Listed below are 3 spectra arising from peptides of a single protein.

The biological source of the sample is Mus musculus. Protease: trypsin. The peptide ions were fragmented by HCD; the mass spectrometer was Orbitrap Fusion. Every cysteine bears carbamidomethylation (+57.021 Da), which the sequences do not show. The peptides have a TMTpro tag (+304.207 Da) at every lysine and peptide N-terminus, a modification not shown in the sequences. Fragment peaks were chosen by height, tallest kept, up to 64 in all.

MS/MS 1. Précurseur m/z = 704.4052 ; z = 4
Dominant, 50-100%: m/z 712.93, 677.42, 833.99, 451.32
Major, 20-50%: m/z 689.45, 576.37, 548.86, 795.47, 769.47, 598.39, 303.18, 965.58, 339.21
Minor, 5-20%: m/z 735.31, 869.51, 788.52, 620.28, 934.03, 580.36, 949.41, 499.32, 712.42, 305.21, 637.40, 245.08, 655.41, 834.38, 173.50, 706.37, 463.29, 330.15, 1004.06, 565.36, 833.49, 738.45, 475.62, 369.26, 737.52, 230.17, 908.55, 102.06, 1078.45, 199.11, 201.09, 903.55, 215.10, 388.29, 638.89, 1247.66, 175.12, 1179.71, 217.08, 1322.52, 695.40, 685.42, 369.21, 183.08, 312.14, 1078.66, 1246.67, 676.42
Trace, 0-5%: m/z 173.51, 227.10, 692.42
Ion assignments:
y1	451.32
y2	580.36
y3	677.42
y3++	339.21
b1	737.52
b1++	369.26
b3++	499.32
b4++	548.86
b5++	598.39
b6++	655.41
b7++	712.93
b8++	769.47
b9++	833.99
b10++	869.51
b11++	934.03
b13-H2O++	1004.06
int. EA-H2O	183.08
int. PE-CO	199.11
int. EA	201.09
int. PE	227.10
int. ASLP	369.21
E immonium	102.06
cleaved tag	305.21
Putative IDs:
1) KPYVVNDLEAEASLPEK (prob. 99%)

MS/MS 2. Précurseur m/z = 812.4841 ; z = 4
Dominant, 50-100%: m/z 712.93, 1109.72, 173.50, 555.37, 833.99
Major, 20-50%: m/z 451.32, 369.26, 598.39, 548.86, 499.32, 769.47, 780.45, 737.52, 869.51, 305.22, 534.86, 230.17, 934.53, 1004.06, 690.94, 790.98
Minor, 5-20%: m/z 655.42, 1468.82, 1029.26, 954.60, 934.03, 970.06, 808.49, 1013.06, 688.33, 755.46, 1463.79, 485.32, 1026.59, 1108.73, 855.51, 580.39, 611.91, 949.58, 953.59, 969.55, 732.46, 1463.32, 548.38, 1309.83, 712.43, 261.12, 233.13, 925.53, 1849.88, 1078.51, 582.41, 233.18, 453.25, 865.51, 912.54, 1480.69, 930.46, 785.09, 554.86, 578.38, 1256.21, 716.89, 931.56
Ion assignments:
y1	451.32
y4	1109.72
y4++	555.37
y5++	611.91
y7++	690.94
y8++	755.46
y9++	790.98
y10++	855.51
y13++	1026.59
b1	737.52
b1++	369.26
b3++	499.32
b4++	548.86
b5++	598.39
b6	1309.83
b6++	655.42
b7++	712.93
b8++	769.47
b9++	833.99
b10++	869.51
b11++	934.03
b12++	969.55
b13++	1013.06
b11-NH3++	925.53
b13-H2O++	1004.06
int. PY-CO	233.13
int. PY	261.12
int. PYVVND	688.33
cleaved tag	305.22
b11++ isotope	934.53
b12++ isotope	970.06
Putative IDs:
1) KPYVVNDLEAEASLPEKK (prob. 99%)

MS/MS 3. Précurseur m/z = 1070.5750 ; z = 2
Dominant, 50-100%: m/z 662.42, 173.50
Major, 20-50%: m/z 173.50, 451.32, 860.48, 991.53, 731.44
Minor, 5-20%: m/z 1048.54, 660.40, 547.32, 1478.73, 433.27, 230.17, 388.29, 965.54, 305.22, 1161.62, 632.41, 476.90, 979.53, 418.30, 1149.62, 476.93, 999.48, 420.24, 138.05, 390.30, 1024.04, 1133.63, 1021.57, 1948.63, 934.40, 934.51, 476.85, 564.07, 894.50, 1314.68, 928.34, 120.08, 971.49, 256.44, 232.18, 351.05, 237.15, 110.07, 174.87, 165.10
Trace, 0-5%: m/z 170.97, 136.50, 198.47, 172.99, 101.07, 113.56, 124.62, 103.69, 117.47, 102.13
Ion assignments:
y1	451.32
y3	662.42
y6	979.53
y8	1149.62
b1	433.27
b2	547.32
b3	660.40
b4	731.44
b5	860.48
b6	991.53
b7	1048.54
b8	1161.62
b11	1478.73
a3	632.41
a8	1133.63
Q immonium	101.07
cleaved tag	305.22
Putative IDs:
1) QNLAEMGLAMDPNK (prob. 99%)

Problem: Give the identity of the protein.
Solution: Nucleolar protein 16 (Nop16, Q9CPT5).

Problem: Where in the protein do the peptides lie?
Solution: QNLAEMGLAMDPNK (51-64), KPYVVNDLEAEASLPEK (90-106), KPYVVNDLEAEASLPEKK (90-107).

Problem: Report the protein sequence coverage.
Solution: Coverage by residue: 32 of 178 (18%).